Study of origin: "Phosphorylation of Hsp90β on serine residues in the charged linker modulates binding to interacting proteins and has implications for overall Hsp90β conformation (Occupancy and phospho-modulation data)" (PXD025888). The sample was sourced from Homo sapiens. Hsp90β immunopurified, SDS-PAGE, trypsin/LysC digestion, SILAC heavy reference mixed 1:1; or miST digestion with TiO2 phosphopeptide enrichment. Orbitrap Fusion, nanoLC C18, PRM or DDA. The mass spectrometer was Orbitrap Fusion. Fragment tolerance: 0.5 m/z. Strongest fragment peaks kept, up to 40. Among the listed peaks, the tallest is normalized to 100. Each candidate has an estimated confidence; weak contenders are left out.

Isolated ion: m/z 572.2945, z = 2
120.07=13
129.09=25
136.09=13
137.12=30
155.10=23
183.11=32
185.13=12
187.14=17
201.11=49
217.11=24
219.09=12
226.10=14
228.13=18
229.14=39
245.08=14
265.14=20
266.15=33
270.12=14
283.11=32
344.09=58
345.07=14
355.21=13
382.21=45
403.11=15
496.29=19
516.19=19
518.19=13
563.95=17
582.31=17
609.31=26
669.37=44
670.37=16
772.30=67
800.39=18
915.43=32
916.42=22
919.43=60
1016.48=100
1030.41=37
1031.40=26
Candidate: LDDMSSIVQK[+8.0142]
Match probability: 99%
Monoisotopic mass: 1142.5733 Da | Source protein: Nuclear RNA export factor 1 (NXF1, Q9UBU9)
Peak annotations: 155.10 y1 | 283.11 y2 | 382.21 y3 | 582.31 y5 | 669.37 y6 | 800.39 y7 | 915.43 y8 | 1030.41 y9 | 516.19 y9++ | 229.14 b2 | 344.09 b3 | 137.12 y1-H2O | 265.14 y2-H2O | 266.15 y2-NH3 | 201.11 a2 | 670.37 y6 iso1 | 916.42 y8 iso1 | 1031.40 y9 iso1